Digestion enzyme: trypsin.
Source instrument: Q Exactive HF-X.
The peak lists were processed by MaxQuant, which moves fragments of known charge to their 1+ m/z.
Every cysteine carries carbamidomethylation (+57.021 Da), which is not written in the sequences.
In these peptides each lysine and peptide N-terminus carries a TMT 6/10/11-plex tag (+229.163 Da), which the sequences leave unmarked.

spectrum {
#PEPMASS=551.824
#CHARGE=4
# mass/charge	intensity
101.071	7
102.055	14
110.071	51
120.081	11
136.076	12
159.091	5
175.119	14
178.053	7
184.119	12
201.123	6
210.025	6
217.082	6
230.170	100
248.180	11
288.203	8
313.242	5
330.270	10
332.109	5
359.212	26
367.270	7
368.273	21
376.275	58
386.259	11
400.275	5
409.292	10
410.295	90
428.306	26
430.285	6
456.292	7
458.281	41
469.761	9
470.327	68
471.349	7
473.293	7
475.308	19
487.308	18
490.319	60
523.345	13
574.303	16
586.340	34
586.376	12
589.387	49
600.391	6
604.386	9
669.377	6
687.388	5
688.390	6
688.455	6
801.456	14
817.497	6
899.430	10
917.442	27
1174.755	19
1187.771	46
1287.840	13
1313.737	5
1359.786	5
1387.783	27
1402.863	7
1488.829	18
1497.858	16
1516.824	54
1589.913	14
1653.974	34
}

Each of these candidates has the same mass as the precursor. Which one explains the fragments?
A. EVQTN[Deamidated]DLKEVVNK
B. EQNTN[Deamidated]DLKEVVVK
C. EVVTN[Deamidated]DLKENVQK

A, sequence EVQTN[Deamidated]DLKEVVNK. Matching b and y ions: 15 for A, 2 for B and 4 for C.

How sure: 98%
Ion assignments: immonium Q = 101.071; immonium E = 102.055; whole tag = 230.170; int TN[Deamidated]D = 332.109; b(1) = 359.212; y(1) = 376.275; a(2) = 430.285; b(2) = 458.281; y(2)-17 = 473.293; y(2) = 490.319; b(3) = 586.340; int DLK = 586.376; y(3) = 589.387; int LKE = 600.391; b(4)-18 = 669.377; b(4) = 687.388; y(4) = 688.455; y(10)-17(2+) = 801.456; y(5) = 817.497; b(6)-18 = 899.430; b(6) = 917.442; y(6) = 1174.755; y(7) = 1287.840; a(8) = 1359.786; b(8) = 1387.783; y(8) = 1402.863; a(9) = 1488.829; b(9) = 1516.824